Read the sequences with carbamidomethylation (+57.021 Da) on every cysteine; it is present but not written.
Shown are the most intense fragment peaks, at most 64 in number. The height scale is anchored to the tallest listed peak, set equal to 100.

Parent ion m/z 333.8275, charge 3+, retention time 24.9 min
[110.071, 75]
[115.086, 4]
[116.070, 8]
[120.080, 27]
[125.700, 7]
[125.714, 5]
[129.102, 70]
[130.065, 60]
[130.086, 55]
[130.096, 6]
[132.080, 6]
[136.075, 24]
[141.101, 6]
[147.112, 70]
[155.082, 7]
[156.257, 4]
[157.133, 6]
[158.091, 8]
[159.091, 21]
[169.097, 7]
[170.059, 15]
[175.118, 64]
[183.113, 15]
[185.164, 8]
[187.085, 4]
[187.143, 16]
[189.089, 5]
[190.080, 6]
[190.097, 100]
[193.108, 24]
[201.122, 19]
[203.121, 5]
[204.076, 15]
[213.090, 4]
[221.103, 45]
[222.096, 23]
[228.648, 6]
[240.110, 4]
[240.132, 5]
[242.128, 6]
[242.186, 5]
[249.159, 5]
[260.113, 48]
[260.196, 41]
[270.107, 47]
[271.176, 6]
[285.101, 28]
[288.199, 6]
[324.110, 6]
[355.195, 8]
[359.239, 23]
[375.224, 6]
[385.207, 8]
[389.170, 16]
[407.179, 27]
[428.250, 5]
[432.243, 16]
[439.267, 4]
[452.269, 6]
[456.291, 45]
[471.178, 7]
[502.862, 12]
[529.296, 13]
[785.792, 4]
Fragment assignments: 147.11 [y1], 260.20 [y2], 375.22 [y3], 432.24 [y4], 529.30 [y5], 285.10 [b2], 471.18 [b3], 129.10 [y1-18], 130.09 [y1-17], 242.19 [y2-18], 221.10 [b2-64], 407.18 [b3-64], 270.11 [int. PGD], 110.07 [imm(H)], 159.09 [imm(W)]
Shortlist:
- HM(ox)WPGDIK [98%]
Modified residues: oxidation on M2
Calculated mass: 998.4644 Da
Precursor mass error: -3.7 ppm
Explained intensity: 42%
Cleavages seen: 6 of 7
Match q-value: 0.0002
Order taken from the database: H1-M2

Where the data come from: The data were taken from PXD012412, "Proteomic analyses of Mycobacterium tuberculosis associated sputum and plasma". Species listed for the study: Mycobacterium tuberculosis and Homo sapiens. Sample conditions: extract: FASP tryptic digest. Peptides were produced with trypsin as the protease. Instrument and fragmentation method: Q Exactive, HCD.